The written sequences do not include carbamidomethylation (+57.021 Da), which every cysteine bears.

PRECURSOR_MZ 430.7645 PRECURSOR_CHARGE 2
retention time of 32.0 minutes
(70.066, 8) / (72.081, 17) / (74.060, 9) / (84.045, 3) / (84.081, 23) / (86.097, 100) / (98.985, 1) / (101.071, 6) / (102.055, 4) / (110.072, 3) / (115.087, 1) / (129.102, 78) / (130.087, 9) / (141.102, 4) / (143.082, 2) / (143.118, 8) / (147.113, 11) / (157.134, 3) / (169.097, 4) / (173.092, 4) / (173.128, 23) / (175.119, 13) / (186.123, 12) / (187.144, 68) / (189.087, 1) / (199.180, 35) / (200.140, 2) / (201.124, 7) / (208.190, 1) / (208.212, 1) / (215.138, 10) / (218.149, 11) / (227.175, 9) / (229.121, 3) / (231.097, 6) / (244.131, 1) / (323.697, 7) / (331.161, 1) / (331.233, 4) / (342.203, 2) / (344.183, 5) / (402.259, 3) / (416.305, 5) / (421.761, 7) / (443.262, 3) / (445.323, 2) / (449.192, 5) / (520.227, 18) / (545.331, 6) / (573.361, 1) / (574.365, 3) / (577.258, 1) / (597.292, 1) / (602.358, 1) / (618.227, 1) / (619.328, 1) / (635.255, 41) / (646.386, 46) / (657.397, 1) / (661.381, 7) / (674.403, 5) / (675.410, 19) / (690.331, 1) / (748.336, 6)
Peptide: TITELKR
Match confidence: 90%
Calculated mass: 859.5127 Da
Precursor mass error: +2.0 ppm
Explained intensity: 42%
Cleavages seen: 2 of 6
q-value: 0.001
From protein: Coenzyme F420-dependent N5,N10-methenyltetrahydromethanopterin reductase (RAM_47445, A0A9R0UFI4)
Protein positions: 115-121
Species: Amycolatopsis mediterranei
Precursor neutral mass: 859.514 Da
Peak annotations: a1 74.060 | imm. E-H2O 84.045 | imm. K-NH3 84.081 | imm. L/I 86.097 | imm. E 102.055 | y1 175.119 | a2 187.144 | b2 215.138 | y5++ 323.697 | ITE internal 344.183 | parent-H2O++ 421.761 | y5 646.386
Apparently also in the isolation window: LLDAGCGR, charge 2, m/z 431.22; its peaks: b2 227.175 | b3 342.203 | y4 449.192 | y5 520.227 | y6 635.255 | y7 748.336

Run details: The sample under study is from Amycolatopsis mediterranei S699. Conditions of this sample: material: cells. Proteolysis: trypsin. The instrument in this experiment was Q Exactive.